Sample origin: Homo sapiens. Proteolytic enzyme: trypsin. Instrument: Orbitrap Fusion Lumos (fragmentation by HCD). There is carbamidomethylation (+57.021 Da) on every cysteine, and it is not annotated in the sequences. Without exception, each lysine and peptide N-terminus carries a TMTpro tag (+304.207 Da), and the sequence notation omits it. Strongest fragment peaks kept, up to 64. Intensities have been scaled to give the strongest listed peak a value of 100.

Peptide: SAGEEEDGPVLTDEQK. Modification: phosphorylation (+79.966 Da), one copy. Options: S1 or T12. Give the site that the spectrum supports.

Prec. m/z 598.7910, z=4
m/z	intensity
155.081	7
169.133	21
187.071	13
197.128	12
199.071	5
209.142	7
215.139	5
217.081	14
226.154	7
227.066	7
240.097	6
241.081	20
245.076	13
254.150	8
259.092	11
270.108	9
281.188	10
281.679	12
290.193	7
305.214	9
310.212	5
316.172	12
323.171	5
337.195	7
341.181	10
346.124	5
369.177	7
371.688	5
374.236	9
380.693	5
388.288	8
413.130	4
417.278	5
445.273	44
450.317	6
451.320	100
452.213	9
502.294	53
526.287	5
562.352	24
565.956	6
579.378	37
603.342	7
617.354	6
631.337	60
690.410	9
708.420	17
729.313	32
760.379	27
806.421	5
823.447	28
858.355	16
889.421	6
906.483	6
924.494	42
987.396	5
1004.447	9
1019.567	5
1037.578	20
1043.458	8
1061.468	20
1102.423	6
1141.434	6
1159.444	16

b4 at 729.313, y5 at 924.494 and y6 at 1037.578: consistent with S1, not with T12. The modification is placed on S1, which gives S(+79.97)AGEEEDGPVLTDEQK.

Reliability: 0.99
Peak labels: 155.08 (internal GP), 169.13 (internal PV-CO), 187.07 (internal GE), 197.13 (internal PV), 199.07 (internal TD-H2O), 215.14 (internal LT), 217.08 (internal TD), 227.07 (internal ED-H2O), 241.08 (internal EE-H2O), 245.08 (internal ED), 254.15 (internal GPV), 259.09 (internal EE), 270.11 (internal DGP), 281.68 (y2-NH3^2+), 290.19 (y2^2+), 305.21 (whole tag), 310.21 (internal PVL), 346.12 (internal TDE), 369.18 (internal DGPV), 445.27 (b2-H3PO4), 451.32 (y1), 502.29 (b3-H3PO4), 526.29 (internal PVLTD), 562.35 (y2-NH3), 579.38 (y2), 617.35 (y8^2+), 631.34 (b4-H3PO4), 690.41 (y3-H2O), 708.42 (y3), 729.31 (b4), 760.38 (b5-H3PO4), 806.42 (y4-NH3), 823.45 (y4), 858.36 (b5), 889.42 (b6-H3PO4), 906.48 (y5-H2O), 924.49 (y5), 987.40 (b6), 1004.45 (b7-H3PO4), 1019.57 (y6-H2O), 1037.58 (y6), 1061.47 (b8-H3PO4), 1102.42 (b7), 1141.43 (b8-H2O), 1159.44 (b8)